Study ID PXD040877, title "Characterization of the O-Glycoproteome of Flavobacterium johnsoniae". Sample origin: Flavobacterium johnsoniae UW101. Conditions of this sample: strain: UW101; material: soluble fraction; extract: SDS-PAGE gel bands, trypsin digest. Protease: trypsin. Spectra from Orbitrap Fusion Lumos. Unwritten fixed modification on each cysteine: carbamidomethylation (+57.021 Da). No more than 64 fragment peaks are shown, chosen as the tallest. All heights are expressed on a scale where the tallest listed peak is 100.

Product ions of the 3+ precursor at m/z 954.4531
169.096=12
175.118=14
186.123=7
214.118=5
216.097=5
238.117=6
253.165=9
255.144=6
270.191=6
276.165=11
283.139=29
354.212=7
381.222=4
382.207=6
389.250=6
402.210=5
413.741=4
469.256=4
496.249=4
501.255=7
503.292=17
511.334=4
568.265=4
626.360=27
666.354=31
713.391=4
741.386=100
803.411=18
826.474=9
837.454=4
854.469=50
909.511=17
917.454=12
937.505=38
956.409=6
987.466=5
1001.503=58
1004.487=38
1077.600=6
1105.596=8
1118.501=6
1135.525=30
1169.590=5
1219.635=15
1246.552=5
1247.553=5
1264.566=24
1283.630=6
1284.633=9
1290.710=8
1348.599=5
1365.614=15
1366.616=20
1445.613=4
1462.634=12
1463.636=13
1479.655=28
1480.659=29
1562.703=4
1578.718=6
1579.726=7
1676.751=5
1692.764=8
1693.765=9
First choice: LRQLDDIM[Oxidation]PANVNTEMSNHYNITR
Conf.: 0.99
PTMs: oxidation on M8; Precursor mass error: -7.7 ppm; Source protein: Alanine dehydrogenase (Fjoh_0022, A5FP13)
Identified fragments: 741.386 is b6, 1001.503 is b8, 854.469 is b7, 1004.487 is y8, 937.505 is b8-CH4SO, 666.354 is y5, 1135.525 is y9, 283.139 is int PAN, 1480.659 is y12 iso1, 1479.655 is y12, 626.360 is b5, 1264.566 is y10, 1366.616 is y11 iso1, 803.411 is y6, 503.292 is y4, 1365.614 is y11, 1219.635 is b11-CH4SO, 175.118 is y1, 1463.636 is y12-NH3 iso1, 169.096 is int PA, 917.454 is y7, 1462.634 is y12-NH3, 276.165 is y2, 826.474 is a7, 1693.765 is y14 iso1, 253.165 is b2-NH3, 1284.633 is b11 iso1, 1692.764 is y14, 1105.596 is b10-CH4SO, 501.255 is b8²⁺, 1579.726 is y13 iso1, 186.123 is y3-H2O²⁺, 382.207 is int PANV, 1578.718 is y13, 389.250 is y3, 270.191 is b2, 1118.501 is y19²⁺, 1283.630 is b11, 1247.553 is y10-H2O iso1, 1348.599 is y11-NH3, 216.097 is int NT, 987.466 is y8-NH3, 402.210 is y6²⁺, 1246.552 is y10-H2O, 214.118 is int NV, 1169.590 is b10, 511.334 is b4, 568.265 is y9²⁺, 713.391 is a6, 496.249 is int PANVN, 381.222 is b3-NH3